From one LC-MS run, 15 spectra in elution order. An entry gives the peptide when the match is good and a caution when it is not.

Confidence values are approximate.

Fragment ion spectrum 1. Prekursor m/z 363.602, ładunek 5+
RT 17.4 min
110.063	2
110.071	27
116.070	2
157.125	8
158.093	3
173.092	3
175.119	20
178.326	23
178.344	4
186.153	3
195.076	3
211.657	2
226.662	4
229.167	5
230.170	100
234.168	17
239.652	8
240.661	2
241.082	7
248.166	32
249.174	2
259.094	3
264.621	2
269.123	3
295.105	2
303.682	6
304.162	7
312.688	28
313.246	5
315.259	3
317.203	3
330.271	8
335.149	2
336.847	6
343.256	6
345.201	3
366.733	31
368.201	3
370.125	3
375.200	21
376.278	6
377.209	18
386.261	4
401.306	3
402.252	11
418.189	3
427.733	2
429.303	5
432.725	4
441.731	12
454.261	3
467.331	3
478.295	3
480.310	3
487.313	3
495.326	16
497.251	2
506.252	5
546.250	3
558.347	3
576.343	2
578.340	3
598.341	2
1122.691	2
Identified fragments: y1 (175.12), y2 (304.16), y3 (375.20), y4^2 (366.73), y5^2 (402.25), b2 (495.33), b2^2 (248.17), b3^2 (312.69), b4^2 (377.21), b5^2 (441.73), b6^2 (506.25), y1-17 (158.09), b2-17 (478.30), b2-17^2 (239.65), b3-18^2 (303.68), b4-18^2 (368.20), b5-18^2 (432.73), b6-18^2 (497.25), a1 (330.27), a2 (467.33), int EE-18 (241.08), int EE (259.09), int AK[+229.1629]-28 (401.31), int AK[+229.1629] (429.30), int EAK[+229.1629] (558.35), H immonium (110.07), whole tag (230.17)
Match: K[+229.1629]HEEEEAK[+229.1629]AER
Confidence in the match: weak
Runners-up: [+229.1629]-KHEEEEAK[+229.1629]AER - very weak
Same sequence; the site is what is uncertain.

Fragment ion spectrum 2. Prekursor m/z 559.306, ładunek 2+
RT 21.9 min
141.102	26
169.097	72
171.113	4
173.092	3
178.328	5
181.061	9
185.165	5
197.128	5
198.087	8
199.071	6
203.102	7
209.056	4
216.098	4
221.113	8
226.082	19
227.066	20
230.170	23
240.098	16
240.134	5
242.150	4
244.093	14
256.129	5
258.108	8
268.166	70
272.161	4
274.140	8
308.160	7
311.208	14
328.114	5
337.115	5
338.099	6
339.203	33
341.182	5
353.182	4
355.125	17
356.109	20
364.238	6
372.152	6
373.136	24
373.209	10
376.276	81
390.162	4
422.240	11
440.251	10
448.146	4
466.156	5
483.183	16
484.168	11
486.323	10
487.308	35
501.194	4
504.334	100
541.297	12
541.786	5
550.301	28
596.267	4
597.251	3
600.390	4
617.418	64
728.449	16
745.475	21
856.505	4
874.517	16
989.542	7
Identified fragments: y1 (376.28), y2 (504.33), y3 (617.42), y4 (745.48), y5 (874.52), y6 (989.54), b2 (244.09), b3 (373.14), b4 (501.19), y2-18 (486.32), y2-17 (487.31), y3-17 (600.39), y4-17 (728.45), y5-18 (856.51), b2-18 (226.08), b2-17 (227.07), b3-18 (355.13), b3-17 (356.11), b4-18 (483.18), b4-17 (484.17), b5-18 (596.27), b5-17 (597.25), a2 (216.10), precursor-18^2 (550.30), int EQ-18 (240.10), int QL (242.15), int EQ (258.11), whole tag (230.17)
Match: QDEQLQK[+229.1629]
Confidence in the match: very strong

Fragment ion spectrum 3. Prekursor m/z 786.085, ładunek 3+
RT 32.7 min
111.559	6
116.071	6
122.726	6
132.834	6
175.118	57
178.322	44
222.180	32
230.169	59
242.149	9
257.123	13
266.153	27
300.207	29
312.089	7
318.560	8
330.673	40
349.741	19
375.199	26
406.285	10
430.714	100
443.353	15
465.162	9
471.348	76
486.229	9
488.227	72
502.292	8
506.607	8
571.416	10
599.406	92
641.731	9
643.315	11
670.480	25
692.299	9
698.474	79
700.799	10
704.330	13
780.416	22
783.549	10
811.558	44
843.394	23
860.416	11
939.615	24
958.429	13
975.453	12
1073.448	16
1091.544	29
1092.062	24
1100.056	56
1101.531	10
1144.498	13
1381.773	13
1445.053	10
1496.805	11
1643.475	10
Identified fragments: y1 (175.12), y3 (375.20), y4^2 (266.15), y5^2 (330.67), y7 (860.42), y7^2 (430.71), y8 (975.45), y8^2 (488.23), b2 (471.35), b3 (599.41), b3^2 (300.21), b4 (698.47), b4^2 (349.74), b5 (811.56), b5^2 (406.29), b6 (939.62), y5-17 (643.32), y7-17 (843.39), y8-17 (958.43), y9-17 (1073.45), y12-17^2 (700.80), a2 (443.35), a3 (571.42), a4 (670.48), int IQ (242.15), int QQ (257.12), int AEER (486.23), whole tag (230.17)
Match: [+229.1629]-KIQVLQQQADDAEERAER
Confidence in the match: moderate
Runners-up: K[+229.1629]IQVLQQQADDAEERAER - very weak
Same sequence; the site is what is uncertain.

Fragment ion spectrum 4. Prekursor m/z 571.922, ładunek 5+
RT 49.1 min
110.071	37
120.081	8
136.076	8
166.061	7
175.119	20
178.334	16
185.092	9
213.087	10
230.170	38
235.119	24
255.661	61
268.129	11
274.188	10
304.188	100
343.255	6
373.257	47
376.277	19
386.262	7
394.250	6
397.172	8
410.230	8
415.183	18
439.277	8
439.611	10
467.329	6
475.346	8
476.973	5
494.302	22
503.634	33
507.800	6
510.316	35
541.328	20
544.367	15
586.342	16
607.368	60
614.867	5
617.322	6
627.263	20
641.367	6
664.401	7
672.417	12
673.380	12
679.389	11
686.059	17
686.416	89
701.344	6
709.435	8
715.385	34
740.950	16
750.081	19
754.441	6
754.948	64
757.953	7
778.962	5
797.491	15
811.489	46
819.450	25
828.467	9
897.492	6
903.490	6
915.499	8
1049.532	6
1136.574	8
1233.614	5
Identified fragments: y1 (175.12), y2 (274.19), y3 (373.26), y4 (510.32), y4^2 (255.66), y5 (607.37), y5^2 (304.19), y7 (819.45), y7^2 (410.23), y9 (1049.53), y10 (1136.57), y11 (1233.61), y11^2 (617.32), b1 (343.26), b3 (586.34), b4 (715.39), b5 (828.47), b6 (915.50), b8^2 (686.42), b9^2 (754.95), b9^3 (503.63), b10^2 (811.49), b10^3 (541.33), b14^3 (679.39), b16^3 (750.08), b6-18 (897.49), int PS (185.09), int PD (213.09), int PH (235.12), int PSTE (415.18), int SVK[+229.1629] (544.37), int PSTEPD (627.26), H immonium (110.07), whole tag (230.17)
Match: [+229.1629]-INEEISVK[+229.1629]HLPSTEPDPHVVR via the M+1 peak
Confidence in the match: very strong

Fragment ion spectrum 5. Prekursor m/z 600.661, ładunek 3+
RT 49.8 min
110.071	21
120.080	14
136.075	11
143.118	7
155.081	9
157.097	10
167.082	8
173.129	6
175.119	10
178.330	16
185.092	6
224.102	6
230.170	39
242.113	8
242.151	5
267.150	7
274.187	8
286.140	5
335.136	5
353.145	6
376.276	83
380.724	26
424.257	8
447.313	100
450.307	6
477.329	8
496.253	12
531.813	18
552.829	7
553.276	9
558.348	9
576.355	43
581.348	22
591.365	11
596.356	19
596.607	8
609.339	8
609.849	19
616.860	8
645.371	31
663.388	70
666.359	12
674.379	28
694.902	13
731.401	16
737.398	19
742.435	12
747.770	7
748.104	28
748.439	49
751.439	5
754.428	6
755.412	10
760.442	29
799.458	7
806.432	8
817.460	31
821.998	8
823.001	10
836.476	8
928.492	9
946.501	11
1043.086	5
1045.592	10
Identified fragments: y1 (376.28), y2 (447.31), y3 (576.36), y4 (663.39), y5 (760.44), y5^2 (380.72), y6 (817.46), y7 (946.50), b10 (755.41), y3-18 (558.35), y4-18 (645.37), y5-18 (742.44), y6-18 (799.46), y7-18 (928.49), b7-18 (496.25), b8-18 (553.28), b9-18 (666.36), b10-18 (737.40), int GP (155.08), int PS-28 (157.10), int PS-18 (167.08), int PS (185.09), int GPS-18 (224.10), int GPS (242.11), int GLA (242.15), int VEG (286.14), whole tag (230.17)
Match: GAGTGGLGLAVEGPSEAK[+229.1629]
Confidence in the match: strong

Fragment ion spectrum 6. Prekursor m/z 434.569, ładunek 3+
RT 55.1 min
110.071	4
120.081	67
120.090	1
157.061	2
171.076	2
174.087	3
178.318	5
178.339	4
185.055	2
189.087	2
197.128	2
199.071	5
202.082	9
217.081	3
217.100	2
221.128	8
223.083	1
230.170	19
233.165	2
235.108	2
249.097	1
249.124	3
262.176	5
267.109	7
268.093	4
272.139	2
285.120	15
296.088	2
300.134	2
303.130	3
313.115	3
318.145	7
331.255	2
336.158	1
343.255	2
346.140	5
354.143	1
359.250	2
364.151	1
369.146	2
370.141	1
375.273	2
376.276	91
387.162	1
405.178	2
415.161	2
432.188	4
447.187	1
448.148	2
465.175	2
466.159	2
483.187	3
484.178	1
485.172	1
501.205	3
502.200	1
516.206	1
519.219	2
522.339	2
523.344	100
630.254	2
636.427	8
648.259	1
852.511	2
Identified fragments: y1 (376.28), y2 (523.34), y2^2 (262.18), y3 (636.43), y5 (852.51), b2 (202.08), b3 (303.13), y1-17 (359.25), b2-17 (185.06), b3-18 (285.12), b4-18 (432.19), b5-18 (519.22), b6-18 (648.26), a2 (174.09), int ST-18 (171.08), int ST (189.09), int SE-18 (199.07), int SE (217.08), int TF-28 (221.13), int FS (235.11), int TF (249.12), int STF-18 (318.15), int STF (336.16), int FSE-18 (346.14), int FSE (364.15), F immonium (120.08), whole tag (230.17)
Match: NSTFSEIFK[+229.1629]
Confidence in the match: very strong

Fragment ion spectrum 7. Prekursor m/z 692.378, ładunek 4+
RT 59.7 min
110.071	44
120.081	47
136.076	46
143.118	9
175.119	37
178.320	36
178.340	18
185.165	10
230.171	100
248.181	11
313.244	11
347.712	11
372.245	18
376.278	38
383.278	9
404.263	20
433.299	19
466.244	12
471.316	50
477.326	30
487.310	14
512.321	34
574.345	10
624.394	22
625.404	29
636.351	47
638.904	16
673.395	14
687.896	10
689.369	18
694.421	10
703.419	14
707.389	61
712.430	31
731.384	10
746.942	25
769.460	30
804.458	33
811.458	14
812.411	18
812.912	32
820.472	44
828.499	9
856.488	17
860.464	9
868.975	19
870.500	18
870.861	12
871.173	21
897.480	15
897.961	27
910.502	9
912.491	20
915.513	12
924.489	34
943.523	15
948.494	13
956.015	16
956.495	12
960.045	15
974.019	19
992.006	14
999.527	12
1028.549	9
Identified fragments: y1 (175.12), y3 (466.24), y5 (636.35), y6 (707.39), y7 (820.47), y9^2 (638.90), y10^2 (703.42), y11^2 (746.94), y12^2 (804.46), y13^2 (868.98), y14^2 (912.49), y15^2 (956.02), y16^2 (999.53), b3 (383.28), b4 (512.32), b5 (625.40), b6 (712.43), b7 (769.46), b8 (856.49), b9 (943.52), b15^2 (924.49), b16^2 (974.02), y13-17^2 (860.46), b6-18 (694.42), b6-18^2 (347.71), a8 (828.50), int EK[+229.1629] (487.31), int SEK[+229.1629] (574.35), int DSEK[+229.1629] (689.37), Y immonium (136.08), whole tag (230.17)
Match: RILELSGSSSEDSEK[+229.1629]VIAGLYQR
Confidence in the match: very strong

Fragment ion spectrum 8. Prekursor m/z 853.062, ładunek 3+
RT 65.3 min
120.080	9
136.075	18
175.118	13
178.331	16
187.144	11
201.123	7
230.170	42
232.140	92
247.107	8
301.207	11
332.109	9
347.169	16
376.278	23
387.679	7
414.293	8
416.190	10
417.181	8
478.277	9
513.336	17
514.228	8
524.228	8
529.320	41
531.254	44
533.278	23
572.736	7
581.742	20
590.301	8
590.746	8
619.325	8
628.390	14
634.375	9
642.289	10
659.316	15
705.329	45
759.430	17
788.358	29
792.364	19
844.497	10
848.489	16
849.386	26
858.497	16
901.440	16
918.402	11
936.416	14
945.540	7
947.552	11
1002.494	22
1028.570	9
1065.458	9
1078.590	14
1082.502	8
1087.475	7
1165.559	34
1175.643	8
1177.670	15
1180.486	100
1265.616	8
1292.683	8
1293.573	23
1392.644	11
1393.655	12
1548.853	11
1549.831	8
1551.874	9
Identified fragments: y1 (175.12), y2 (232.14), y3 (347.17), y5 (531.25), y6 (659.32), y7 (788.36), y8 (901.44), y9 (1002.49), y10 (1165.56), b3 (533.28), b4 (590.30), b5 (705.33), b6 (792.36), b7 (849.39), b8 (936.42), b9 (1065.46), b10 (1180.49), b11 (1293.57), b12 (1392.64), y4-18 (416.19), y4-17 (417.18), y5-17 (514.23), y6-17 (642.29), b8-18 (918.40), int SED (332.11), Y immonium (136.08), whole tag (230.17), b12 iso1 (1393.66)
Match: [+229.1629]-STDGDSGSEDLVYTIEQPSN[+0.9840]GR
Confidence in the match: very strong

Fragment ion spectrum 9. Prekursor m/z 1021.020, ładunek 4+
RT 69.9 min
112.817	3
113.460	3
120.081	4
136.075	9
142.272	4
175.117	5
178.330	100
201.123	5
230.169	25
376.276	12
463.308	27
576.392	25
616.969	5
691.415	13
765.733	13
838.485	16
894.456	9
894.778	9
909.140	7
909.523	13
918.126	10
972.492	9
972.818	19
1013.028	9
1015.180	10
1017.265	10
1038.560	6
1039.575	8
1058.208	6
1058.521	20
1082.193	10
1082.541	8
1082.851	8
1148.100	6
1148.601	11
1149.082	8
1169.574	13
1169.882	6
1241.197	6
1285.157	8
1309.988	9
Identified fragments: y1 (376.28), y2 (463.31), y3 (576.39), y4 (691.42), y5 (838.49), y6 (909.52), y7 (1038.56), y17^2 (1058.52), y8-18 (1148.60), F immonium (120.08), Y immonium (136.08), whole tag (230.17)
Match: [+229.1629]-YLAEVAC[+57.0215]GDDRK[+229.1629]QTIDNSQGAYQEAFDISK[+229.1629] via the M+1 peak
Confidence in the match: strong

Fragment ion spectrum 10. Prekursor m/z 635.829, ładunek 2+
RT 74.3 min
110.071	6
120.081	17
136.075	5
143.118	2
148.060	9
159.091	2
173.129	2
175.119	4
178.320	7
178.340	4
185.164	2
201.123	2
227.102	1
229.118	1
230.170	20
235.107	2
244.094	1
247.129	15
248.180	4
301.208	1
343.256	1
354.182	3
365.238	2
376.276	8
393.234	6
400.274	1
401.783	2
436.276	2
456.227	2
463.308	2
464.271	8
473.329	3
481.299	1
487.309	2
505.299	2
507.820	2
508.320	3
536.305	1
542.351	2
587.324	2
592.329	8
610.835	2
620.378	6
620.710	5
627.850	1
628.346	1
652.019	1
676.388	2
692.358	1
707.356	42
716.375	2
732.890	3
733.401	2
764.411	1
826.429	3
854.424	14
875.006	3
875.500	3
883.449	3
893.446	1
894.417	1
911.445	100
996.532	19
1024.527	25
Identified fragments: y1 (148.06), y2 (247.13), b1 (393.23), b2 (464.27), b3 (592.33), b4 (707.36), b5 (854.42), b6 (911.45), b7 (1024.53), y2-18 (229.12), b6-17 (894.42), a1 (365.24), a2 (436.28), a5 (826.43), a6 (883.45), a7 (996.53), int QD (244.09), F immonium (120.08), Y immonium (136.08), whole tag (230.17)
Match: [+229.1629]-YAQDFGLVE
Confidence in the match: very strong

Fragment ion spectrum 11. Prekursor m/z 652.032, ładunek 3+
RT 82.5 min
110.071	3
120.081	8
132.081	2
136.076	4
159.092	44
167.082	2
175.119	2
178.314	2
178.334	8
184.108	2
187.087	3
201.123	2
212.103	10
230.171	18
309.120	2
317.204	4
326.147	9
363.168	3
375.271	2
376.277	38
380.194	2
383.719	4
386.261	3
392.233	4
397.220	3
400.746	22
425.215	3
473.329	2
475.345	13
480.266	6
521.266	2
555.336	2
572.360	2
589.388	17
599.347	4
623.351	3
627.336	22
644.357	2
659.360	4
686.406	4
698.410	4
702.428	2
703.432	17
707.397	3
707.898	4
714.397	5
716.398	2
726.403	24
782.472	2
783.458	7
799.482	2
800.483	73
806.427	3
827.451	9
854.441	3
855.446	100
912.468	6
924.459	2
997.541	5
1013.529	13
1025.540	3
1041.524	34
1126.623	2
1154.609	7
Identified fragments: y1 (376.28), y2 (475.35), y3 (589.39), y4 (703.43), y5 (800.48), y5^2 (400.75), b1 (317.20), b2 (480.27), b3 (627.34), b4 (726.40), b5 (855.45), b6 (1041.52), b7 (1154.61), y3-17 (572.36), y4-17 (686.41), y5-17 (783.46), y5-17^2 (392.23), a4 (698.41), a5 (827.45), a6 (1013.53), a7 (1126.62), int PN-28 (184.11), int PN (212.10), int PNN (326.15), int PNNV (425.22), F immonium (120.08), Y immonium (136.08), W immonium (159.09), whole tag (230.17)
Match: [+229.1629]-SYFVEWIPNNVK[+229.1629]
Confidence in the match: very strong

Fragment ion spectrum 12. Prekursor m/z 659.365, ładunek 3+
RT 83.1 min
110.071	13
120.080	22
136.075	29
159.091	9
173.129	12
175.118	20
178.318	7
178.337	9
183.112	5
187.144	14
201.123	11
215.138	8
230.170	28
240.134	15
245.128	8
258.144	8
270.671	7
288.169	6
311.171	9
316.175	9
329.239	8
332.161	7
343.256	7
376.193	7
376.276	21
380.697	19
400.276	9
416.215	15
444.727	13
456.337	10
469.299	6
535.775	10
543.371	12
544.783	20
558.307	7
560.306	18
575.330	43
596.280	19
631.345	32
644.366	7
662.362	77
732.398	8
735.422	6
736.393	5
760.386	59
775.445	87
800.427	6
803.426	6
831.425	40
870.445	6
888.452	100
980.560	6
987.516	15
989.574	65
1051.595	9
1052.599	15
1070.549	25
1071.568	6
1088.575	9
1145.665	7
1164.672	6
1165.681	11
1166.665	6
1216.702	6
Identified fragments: y1 (175.12), y5 (575.33), y5^2 (288.17), y6 (662.36), y7 (775.45), y9 (989.57), y11 (1145.67), y12 (1216.70), b1 (329.24), b2 (400.28), b3 (560.31), b4 (631.35), b5 (760.39), b6 (831.43), b7 (888.45), b8 (987.52), b9 (1088.58), y5-17 (558.31), b7-18 (870.45), b9-18 (1070.55), a6 (803.43), int VT-28 (173.13), int VT-18 (183.11), int TL-28 (187.14), int VT (201.12), int TL (215.14), int GVT-18 (240.13), int PF (245.13), int GVT (258.14), int SPF (332.16), F immonium (120.08), whole tag (230.17)
Match: [+229.1629]-VAC[+57.0215]AEAGVTLISPFVGR
Confidence in the match: very strong

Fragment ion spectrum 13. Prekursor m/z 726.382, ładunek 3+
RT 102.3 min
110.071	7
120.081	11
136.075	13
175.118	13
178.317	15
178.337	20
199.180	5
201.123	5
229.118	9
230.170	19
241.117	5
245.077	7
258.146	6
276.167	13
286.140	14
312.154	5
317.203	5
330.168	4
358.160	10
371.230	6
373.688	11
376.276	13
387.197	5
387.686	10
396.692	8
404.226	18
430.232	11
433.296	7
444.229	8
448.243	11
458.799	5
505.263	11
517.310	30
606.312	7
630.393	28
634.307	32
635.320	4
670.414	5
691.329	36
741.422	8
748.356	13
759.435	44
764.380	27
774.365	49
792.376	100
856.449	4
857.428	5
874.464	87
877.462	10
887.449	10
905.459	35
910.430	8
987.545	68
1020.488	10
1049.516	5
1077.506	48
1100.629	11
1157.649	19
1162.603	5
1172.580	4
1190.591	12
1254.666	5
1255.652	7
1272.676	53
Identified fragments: y1 (175.12), y2 (276.17), y3 (404.23), y4 (517.31), y5 (630.39), y6 (759.44), y7 (874.46), y8 (987.55), y9 (1100.63), y10 (1157.65), y11 (1272.68), b1 (317.20), b2 (448.24), b3 (505.26), b4 (634.31), b5 (691.33), b6 (792.38), b7 (905.46), b8 (1020.49), b9 (1077.51), b10 (1190.59), y3-17 (387.20), y6-18 (741.42), y7-18 (856.45), y7-17 (857.43), y11-18 (1254.67), y11-17 (1255.65), b2-18 (430.23), b6-18 (774.37), b7-18 (887.45), b10-18 (1172.58), a4 (606.31), a6 (764.38), a7 (877.46), a9 (1049.52), a10 (1162.60), int IN[+0.9840]-28 (201.12), int IN[+0.9840] (229.12), int DE (245.08), int IN[+0.9840]G (286.14), int TIN[+0.9840]-18 (312.15), int TIN[+0.9840] (330.17), int LDE (358.16), whole tag (230.17)
Match: [+229.1629]-SMGEGTIN[+0.9840]GLLDELLQTR
Confidence in the match: very strong

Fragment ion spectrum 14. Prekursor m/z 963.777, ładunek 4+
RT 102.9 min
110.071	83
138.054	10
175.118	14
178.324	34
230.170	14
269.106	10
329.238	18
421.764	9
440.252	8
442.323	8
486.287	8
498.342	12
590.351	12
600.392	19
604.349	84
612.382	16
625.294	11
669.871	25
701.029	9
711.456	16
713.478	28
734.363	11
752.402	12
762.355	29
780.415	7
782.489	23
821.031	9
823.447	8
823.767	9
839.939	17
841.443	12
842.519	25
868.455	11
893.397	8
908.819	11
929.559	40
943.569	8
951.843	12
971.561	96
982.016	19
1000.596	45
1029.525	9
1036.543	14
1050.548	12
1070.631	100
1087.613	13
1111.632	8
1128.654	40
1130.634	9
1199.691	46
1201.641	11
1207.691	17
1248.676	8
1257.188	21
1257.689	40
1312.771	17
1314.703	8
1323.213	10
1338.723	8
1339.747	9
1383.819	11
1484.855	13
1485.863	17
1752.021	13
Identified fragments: y1 (175.12), y4 (498.34), y5 (612.38), y6 (711.46), y7 (782.49), y8 (929.56), y9 (1000.60), y10 (1128.65), y11 (1199.69), y12 (1312.77), y13 (1383.82), y14 (1484.86), y17 (1752.02), y24^2 (1257.19), b1 (329.24), b2 (442.32), b4 (600.39), b5 (713.48), b6 (842.52), b7 (971.56), b8 (1070.63), b9 (1207.69), b9^2 (604.35), b10 (1338.72), b10^2 (669.87), b13^2 (839.94), b14^2 (868.46), b16^2 (982.02), b17^2 (1050.55), y10-17 (1111.63), y24-17^2 (1248.68), a7 (943.57), int HM (269.11), int PGITA (440.25), int PQN[+0.9840]GIN (625.29), H immonium (110.07), whole tag (230.17), y24^2 iso1 (1257.69), y14 iso1 (1485.86)
Match: [+229.1629]-VIGTLEEVHMPQN[+0.9840]GINHPGITALAQAFAVNPLLR via the M+1 peak
Confidence in the match: strong

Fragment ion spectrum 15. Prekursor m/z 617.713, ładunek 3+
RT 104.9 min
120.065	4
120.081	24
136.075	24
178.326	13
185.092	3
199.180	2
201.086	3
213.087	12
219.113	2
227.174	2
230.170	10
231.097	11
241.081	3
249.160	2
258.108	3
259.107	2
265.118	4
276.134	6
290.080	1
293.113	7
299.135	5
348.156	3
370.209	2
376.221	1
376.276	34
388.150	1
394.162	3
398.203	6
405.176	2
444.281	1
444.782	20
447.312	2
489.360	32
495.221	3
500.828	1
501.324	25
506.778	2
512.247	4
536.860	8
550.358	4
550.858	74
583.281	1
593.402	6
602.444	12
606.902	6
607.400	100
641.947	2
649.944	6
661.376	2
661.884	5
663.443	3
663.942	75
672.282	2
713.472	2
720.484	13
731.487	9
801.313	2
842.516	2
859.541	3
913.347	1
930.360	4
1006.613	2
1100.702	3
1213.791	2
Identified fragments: y1 (120.07), b4^2 (444.78), b5^2 (501.32), b6 (1100.70), b6^2 (550.86), b7 (1213.79), b7^2 (607.40), b8^2 (663.94), b9^2 (720.48), y2-18 (231.10), y3-18 (394.16), int IL-28 (199.18), int IL (227.17), int YE-28 (265.12), int YE (293.11), Y immonium (136.08), whole tag (230.17)
Match: [+229.1629]-SVK[+229.1629]DLVILLYET
Confidence in the match: very strong

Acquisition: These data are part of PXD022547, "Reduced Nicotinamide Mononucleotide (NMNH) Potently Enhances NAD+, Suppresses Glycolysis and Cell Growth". organism=Homo sapiens. Proteins were subjected to digestion with trypsin. Precursors were fragmented using HCD; instrument: Orbitrap Fusion Lumos.